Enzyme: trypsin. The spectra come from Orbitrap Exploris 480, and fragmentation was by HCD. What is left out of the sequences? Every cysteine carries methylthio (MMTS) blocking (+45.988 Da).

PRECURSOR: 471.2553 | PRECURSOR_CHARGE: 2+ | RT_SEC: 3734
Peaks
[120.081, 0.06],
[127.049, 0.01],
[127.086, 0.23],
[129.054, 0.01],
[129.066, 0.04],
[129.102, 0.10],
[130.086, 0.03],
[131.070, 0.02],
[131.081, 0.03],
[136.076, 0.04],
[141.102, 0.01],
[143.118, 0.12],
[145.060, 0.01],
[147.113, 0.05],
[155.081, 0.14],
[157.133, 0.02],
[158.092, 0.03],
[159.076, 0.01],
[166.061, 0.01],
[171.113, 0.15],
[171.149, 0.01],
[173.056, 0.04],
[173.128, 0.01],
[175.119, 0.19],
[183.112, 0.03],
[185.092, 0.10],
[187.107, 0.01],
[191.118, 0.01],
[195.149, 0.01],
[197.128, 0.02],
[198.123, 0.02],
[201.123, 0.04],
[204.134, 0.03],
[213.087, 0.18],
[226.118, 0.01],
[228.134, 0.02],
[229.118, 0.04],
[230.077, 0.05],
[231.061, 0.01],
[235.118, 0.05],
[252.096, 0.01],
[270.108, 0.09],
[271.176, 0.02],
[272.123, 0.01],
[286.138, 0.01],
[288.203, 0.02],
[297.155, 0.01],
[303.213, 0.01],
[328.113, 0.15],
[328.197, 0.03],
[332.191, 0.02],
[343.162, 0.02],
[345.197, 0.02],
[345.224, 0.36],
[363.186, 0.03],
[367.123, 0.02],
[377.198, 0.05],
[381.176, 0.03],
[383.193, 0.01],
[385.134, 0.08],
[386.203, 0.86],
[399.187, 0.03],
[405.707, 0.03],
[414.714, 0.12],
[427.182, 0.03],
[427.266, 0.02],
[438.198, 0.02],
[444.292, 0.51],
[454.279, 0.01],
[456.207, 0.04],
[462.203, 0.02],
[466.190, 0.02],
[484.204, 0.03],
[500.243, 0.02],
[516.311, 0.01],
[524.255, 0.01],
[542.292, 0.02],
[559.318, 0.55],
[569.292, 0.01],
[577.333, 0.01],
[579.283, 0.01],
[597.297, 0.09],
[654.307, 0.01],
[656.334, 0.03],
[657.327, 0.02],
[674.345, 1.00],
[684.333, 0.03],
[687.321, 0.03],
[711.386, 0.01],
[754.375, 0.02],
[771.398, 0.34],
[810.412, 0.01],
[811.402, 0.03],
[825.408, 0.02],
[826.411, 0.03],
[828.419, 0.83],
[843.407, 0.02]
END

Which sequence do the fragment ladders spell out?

The precursor has m/z 471.2553 and charge 2+, which gives a neutral mass of 940.496 Da.

y series | from C-terminus | start H2O + H+ (19.018):
y1 175.119: +156.101 = R
y2 288.203: +113.084 = L/I
y3 345.224: +57.021 = G
y4 444.292: +99.068 = V
y5 559.318: +115.026 = D
y6 674.345: +115.027 = D
y7 771.398: +97.053 = P
y8 828.419: +57.021 = G
From the last y ion to the intact peptide (MH+): 113.08 = L/I

b series, read from the N-terminus, starting from a proton (1.007):
b2 171.113: +170.106 = a gap that fits A + V, or G + L/I (order open)
b4 383.193: +212.080 = a gap that fits D + P (order open)
b? 654.307: +271.114 = a gap that fits D + R (order open)
From the last b ion to the whole peptide (MH+, less water): 269.19 = a gap that fits L/I + R (order open)

Result: LGPDDVGLR, 940.498 Da (calculated). These steps cannot tell L from I.

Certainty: confident, 99%
Marked peaks:
y1 175.119
y2 288.203
y3 345.224
y4 444.292
y5 559.318
y6 674.345
y7 771.398
y7 2+ 386.203
y8 828.419
y8 2+ 414.714
b2 171.113
b4 383.193
b7 654.307
y1-NH3 158.092
y2-NH3 271.176
y3-NH3 328.197
y4-NH3 427.266
y5-NH3 542.292
y6-H2O 656.334
y7-NH3 754.375
y7-H2O 2+ 377.198
y8-H2O 810.412
y8-H2O 2+ 405.707
a2 143.118
int. GP-CO 127.086
int. GP 155.081
int. PD-CO 185.092
int. PD 213.087
int. DD 231.061
int. GPD 270.108
int. DVG 272.123
int. PDD 328.113
int. GPDD 385.134
int. PDDV 427.182
int. PDDVG 484.204